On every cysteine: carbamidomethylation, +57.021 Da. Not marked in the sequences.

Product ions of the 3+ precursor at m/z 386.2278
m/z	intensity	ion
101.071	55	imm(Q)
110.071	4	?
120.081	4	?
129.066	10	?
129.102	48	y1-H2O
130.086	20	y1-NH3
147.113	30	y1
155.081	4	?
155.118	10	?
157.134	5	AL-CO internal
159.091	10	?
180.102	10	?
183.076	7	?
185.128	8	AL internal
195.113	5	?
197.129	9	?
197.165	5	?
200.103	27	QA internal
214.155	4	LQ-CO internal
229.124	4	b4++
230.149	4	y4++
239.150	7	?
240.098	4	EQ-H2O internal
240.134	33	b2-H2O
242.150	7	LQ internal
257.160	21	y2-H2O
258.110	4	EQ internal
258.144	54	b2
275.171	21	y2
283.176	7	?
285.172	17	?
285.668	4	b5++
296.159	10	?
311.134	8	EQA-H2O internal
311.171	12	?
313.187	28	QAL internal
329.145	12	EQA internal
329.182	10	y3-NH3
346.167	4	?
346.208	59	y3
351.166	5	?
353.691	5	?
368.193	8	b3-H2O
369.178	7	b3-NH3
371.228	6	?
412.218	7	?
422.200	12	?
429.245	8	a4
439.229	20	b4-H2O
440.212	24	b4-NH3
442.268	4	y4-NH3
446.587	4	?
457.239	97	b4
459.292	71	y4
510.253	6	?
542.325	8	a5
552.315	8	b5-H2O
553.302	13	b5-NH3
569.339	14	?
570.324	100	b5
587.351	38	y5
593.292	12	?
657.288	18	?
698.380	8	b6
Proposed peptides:
- KEQALQLAQK: confident, 99%
Mods: none; Molecular formula: C50H89N15O16; Monoisotopic mass: 1155.6612 Da; Error: +0.3 ppm; Bonds covered: 7 of 9; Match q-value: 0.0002; Protein: Succinate--CoA ligase [ADP-forming] subunit beta, mitochondrial (SUCLA2, Q9P2R7); Residues: 216-225; Taxon: Homo sapiens; Neutral mass: 1155.662 Da

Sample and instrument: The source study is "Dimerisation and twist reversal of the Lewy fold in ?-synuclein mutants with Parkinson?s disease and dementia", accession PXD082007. This sample is of Homo sapiens origin. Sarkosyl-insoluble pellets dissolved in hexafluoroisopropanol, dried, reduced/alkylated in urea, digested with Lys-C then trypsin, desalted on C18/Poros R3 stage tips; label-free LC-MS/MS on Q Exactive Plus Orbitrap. Experimental condition: material: brain; extract: sarkosyl-insoluble fraction; method: label-free LC-MS/MS, Q Exactive Plus. Proteolysis: trypsin. Ion dissociation was performed by HCD.